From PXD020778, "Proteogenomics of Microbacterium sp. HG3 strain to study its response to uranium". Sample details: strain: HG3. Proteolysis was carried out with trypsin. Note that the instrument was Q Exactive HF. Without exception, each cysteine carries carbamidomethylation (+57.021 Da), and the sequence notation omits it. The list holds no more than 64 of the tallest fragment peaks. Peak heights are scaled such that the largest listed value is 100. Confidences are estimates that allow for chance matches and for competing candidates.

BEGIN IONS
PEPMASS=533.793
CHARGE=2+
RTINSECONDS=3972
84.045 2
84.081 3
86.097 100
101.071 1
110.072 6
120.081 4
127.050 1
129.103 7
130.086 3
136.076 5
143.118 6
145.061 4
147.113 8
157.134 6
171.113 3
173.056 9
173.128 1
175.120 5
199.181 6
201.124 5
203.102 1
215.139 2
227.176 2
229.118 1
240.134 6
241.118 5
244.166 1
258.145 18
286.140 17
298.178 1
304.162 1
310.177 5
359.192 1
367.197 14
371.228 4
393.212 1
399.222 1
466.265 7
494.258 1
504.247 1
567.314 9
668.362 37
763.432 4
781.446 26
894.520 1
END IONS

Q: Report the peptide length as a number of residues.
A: It has 10 residues.

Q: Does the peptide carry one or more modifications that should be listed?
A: Yes. Modification list: deamidation on N1.

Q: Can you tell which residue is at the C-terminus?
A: K = lysine.

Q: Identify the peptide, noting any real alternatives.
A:
- N(+0.98)GLLTTVGYK, probability 0.98

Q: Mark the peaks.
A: 84.08 immonium K-NH3 | 86.10 immonium L/I | 129.10 y(1)-H2O | 130.09 y(1)-NH3 | 136.08 immonium Y | 143.12 internal-GL-CO | 145.06 a(2) | 147.11 y(1) | 171.11 internal-GL | 173.06 b(2) | 173.13 internal-TV-CO | 199.18 internal-LL-CO | 201.12 internal-TV | 203.10 internal-TT | 215.14 internal-LT | 227.18 internal-LL | 258.15 a(3) | 286.14 b(3) | 310.18 y(2) | 359.19 internal-TTVG | 367.20 y(3) | 371.23 a(4) | 399.22 b(4) | 466.27 y(4) | 567.31 y(5) | 668.36 y(6) | 763.43 y(7)-H2O | 781.45 y(7)

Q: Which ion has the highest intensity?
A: The ion immonium L/I accounts for m/z 86.097: the immonium ion of leucine or isoleucine.